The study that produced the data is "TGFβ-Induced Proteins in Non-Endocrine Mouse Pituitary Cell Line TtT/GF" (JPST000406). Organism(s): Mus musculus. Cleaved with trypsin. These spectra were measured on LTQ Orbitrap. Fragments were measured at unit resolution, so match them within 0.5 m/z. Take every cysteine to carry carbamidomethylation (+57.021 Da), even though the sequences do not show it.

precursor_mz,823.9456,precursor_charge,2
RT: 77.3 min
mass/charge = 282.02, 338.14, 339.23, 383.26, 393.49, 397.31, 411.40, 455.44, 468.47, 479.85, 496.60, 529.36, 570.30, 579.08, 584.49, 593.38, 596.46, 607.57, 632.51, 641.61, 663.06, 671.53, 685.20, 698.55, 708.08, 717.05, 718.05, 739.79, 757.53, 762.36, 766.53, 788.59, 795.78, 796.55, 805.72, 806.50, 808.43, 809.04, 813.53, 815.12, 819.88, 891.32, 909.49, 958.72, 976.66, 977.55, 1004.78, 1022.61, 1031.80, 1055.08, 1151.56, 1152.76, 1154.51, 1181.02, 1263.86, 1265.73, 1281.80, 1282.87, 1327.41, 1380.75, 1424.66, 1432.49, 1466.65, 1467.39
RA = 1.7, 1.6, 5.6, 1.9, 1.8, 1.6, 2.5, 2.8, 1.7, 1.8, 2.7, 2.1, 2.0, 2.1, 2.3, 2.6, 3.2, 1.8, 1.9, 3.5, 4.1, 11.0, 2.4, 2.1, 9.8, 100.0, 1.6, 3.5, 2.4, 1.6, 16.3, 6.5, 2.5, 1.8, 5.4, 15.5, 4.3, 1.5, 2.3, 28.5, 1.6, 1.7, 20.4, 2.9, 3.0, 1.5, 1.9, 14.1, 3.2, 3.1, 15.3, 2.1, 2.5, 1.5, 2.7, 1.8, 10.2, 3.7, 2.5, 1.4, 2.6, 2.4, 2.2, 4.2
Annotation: [(671.53, "y5"), (808.43, "y6"), (909.49, "y7"), (455.44, "y7(2+)"), (1022.61, "y8"), (1151.56, "y9"), (717.05, "y12(2+)"), (766.53, "y13(2+)"), (383.26, "b4"), (976.66, "b9"), (1466.65, "b13"), (708.08, "y12-H2O(2+)"), (757.53, "y13-H2O(2+)"), (815.12, "p-H2O(2+)"), (977.55, "b9 13C"), (1152.76, "y9 13C")]
Proposed peptides:
* DVPALEITHTFLER[+6.0201], high
Mods: a heavy SILAC label on R14
Chemical formula: C68[13C]6H117N19O23
Calculated mass: 1645.8771 Da
Intensity explained: 62%
Cleavages seen: 9 of 13
Source protein: Amine oxidase [flavin-containing] A (Maoa, Q64133)
Residues: 480-493
Organism: Mus musculus
Neutral mass: 1645.877 Da